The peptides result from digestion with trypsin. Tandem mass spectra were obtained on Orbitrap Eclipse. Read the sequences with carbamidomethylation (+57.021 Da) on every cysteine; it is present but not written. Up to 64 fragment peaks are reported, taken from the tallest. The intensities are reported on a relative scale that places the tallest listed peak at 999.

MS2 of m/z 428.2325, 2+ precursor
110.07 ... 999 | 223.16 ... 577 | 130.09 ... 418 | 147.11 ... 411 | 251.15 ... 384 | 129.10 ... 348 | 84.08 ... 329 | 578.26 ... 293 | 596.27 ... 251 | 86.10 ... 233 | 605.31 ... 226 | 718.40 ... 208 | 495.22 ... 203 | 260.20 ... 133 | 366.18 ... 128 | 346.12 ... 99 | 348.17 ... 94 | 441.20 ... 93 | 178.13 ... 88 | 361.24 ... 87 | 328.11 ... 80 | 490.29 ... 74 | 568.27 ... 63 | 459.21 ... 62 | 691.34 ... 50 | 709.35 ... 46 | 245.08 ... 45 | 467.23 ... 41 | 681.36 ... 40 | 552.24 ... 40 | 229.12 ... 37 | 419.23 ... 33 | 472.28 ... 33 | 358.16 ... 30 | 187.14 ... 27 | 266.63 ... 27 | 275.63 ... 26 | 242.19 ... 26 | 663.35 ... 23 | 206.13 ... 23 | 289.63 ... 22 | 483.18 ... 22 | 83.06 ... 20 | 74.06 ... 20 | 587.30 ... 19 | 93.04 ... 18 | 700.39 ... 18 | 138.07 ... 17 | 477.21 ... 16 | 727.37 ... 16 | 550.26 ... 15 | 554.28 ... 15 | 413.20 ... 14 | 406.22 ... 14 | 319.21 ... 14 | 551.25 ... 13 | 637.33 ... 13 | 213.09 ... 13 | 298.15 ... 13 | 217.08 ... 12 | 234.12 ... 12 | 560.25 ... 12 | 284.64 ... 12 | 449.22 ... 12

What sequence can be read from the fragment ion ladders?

The precursor's neutral mass is 854.450 Da, given m/z 428.2325 and charge 2+.

Beginning at water plus a proton (19.018), read the y ions from the C-terminus:
y1 147.11: +128.09 = K
y2 260.20: +113.09 = L/I
y3 361.24: +101.04 = T
y4 490.29: +129.05 = E
y5 605.31: +115.02 = D
y6 718.40: +113.09 = L/I
Last y ion to MH+: 137.06 = H

b ladder, starting at 1.007 for a proton, read from the N-terminus:
b2 251.15: +250.14 = a gap that could be H + L/I
b3 366.18: +115.03 = D
b4 495.22: +129.04 = E
b5 596.27: +101.05 = T
b6 709.35: +113.08 = L/I
How far from the last b ion to MH+ minus water? 128.10 = K

Peptide: HIDETLK | calculated mass: 854.450 Da. Caveat: nothing in these steps tells L from I.

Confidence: confident
Matched peaks: y1 (147.11) | y2 (260.20) | y3 (361.24) | y4 (490.29) | y5 (605.31) | y6 (718.40) | b2 (251.15) | b3 (366.18) | b4 (495.22) | b5 (596.27) | b6 (709.35) | y1-H2O (129.10) | y1-NH3 (130.09) | y2-H2O (242.19) | y4-H2O (472.28) | y5-H2O (587.30) | y6-H2O (700.39) | b3-H2O (348.17) | b4-H2O (477.21) | b5-H2O (578.26) | b5-H2O++ (289.63) | b6-H2O (691.34) | a2 (223.16) | a4 (467.23) | a5 (568.27) | a6 (681.36) | p-H2O++ (419.23) | internal DE-CO (217.08) | internal ID (229.12) | internal DE (245.08) | internal DET-H2O (328.11) | internal DET (346.12) | internal IDE (358.16) | internal IDET (459.21) | imm. T (74.06) | imm. K-NH3 (84.08) | imm. L/I (86.10) | imm. H (110.07)